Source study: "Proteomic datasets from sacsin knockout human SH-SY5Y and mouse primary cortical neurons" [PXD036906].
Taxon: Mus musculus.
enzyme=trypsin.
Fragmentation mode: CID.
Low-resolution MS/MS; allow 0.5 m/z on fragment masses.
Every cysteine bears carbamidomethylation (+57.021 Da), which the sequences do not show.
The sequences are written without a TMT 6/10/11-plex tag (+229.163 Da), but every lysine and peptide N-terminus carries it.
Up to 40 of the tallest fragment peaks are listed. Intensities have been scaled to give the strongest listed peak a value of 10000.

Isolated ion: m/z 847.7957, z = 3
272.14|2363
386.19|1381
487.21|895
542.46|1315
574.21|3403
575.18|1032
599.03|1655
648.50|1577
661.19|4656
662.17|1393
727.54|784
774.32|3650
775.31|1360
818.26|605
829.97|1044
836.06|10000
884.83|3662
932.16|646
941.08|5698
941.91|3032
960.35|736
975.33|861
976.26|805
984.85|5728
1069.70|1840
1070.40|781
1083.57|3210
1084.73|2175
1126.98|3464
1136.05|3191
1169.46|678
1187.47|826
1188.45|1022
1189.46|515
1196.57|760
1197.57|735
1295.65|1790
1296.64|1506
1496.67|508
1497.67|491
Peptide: NTSEIPLVLVGTQDAISSTNPR
Assignment confidence: very high, 99%
Also possible: -
Modifications: only the fixed ones
Calculated monoisotopic mass: 2540.3649 Da
Intensity explained: 79%
Backbone bonds with an ion: 10 of 21
Protein match: Arf-GAP with GTPase, ANK repeat and PH domain-containing protein 1 (Agap1, Q8BXK8)
Position in protein: 167-188
Organism: Mus musculus
Observed mass: 2540.365 Da
Peaks accounted for:
- 836.06: y16++
- 984.85: b17++
- 941.08: y18++ or b16++
- 661.19: y6 or b4
- 884.83: y17++ or b15++
- 774.32: y7 or b5
- 574.21: y5
- 1083.57: b8
- 1136.05: b20++
- 272.14: y2
- 1084.73: b8 isotope
- 1069.70: b19-H2O++
- 1295.65: b10
- 599.03: b9++
- 648.50: b10++
- 1296.64: b10 isotope
- 386.19: y3
- 542.46: b8++
- 575.18: y5 isotope
- 487.21: y4
- 975.33: b17-H2O++
- 727.54: b12++
- 1070.40: y10-H2O
- 1196.57: b9
- 960.35: y9